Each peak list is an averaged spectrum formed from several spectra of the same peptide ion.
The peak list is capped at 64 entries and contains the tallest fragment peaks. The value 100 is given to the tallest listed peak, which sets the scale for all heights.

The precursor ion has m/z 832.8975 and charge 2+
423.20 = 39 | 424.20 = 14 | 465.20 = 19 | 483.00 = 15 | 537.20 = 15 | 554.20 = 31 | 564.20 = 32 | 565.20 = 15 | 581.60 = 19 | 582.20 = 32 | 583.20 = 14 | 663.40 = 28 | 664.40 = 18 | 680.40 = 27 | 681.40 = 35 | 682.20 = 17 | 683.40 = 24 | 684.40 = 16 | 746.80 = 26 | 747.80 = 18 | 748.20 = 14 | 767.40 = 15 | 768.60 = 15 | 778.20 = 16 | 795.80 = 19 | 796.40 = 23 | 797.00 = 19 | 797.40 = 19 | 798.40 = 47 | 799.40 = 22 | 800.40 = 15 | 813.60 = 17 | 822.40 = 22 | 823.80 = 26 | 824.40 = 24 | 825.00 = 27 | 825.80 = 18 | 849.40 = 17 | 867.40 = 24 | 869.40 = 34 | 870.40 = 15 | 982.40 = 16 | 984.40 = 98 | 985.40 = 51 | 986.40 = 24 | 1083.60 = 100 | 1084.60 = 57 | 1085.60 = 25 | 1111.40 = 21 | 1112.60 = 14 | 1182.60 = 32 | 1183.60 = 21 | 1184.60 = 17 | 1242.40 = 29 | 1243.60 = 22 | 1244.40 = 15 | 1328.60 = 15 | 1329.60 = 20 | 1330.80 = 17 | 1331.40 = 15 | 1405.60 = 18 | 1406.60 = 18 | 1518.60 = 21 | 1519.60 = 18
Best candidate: TAYFVVDADEMYLK
Estimated probability: 99%
PTMs: none | Elemental formula: C77H113N15O24S | Matched intensity: 68% | Cleavages seen: 12 of 13
Fragment assignments:
| m/z | ion |
|---|---|
| 423.20 | y(3)+ |
| 424.20 | y(3)+ isotope |
| 465.20 | b(4)-H2O+ |
| 554.20 | y(4)+ |
| 564.20 | b(5)-H2O+ |
| 565.20 | b(5)-H2O+ isotope |
| 582.20 | b(5)+ |
| 583.20 | b(5)+ isotope |
| 663.40 | b(6)-H2O+ |
| 681.40 | b(6)+ |
| 683.40 | y(5)+ |
| 746.80 | y(12)++ |
| 796.40 | b(7)+ |
| 798.40 | y(6)+ |
| 799.40 | y(6)+ isotope |
| 823.80 | prec-H2O++ |
| 849.40 | b(8)-H2O+ |
| 867.40 | b(8)+ |
| 869.40 | y(7)+ |
| 870.40 | y(7)+ isotope |
| 982.40 | b(9)+ |
| 984.40 | y(8)+ |
| 985.40 | y(8)+ isotope |
| 1083.60 | y(9)+ |
| 1084.60 | y(9)+ isotope |
| 1111.40 | b(10)+ |
| 1112.60 | b(10)+ isotope |
| 1182.60 | y(10)+ |
| 1183.60 | y(10)+ isotope |
| 1242.40 | b(11)+ |
| 1243.60 | b(11)+ isotope |
| 1329.60 | y(11)+ |
| 1405.60 | b(12)+ |
| 1406.60 | b(12)+ isotope |
| 1518.60 | b(13)+ |
| 1519.60 | b(13)+ isotope |

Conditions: Source species: Danio rerio. How were the ions fragmented? By CID. Expect fragment mass errors of up to 0.5 m/z.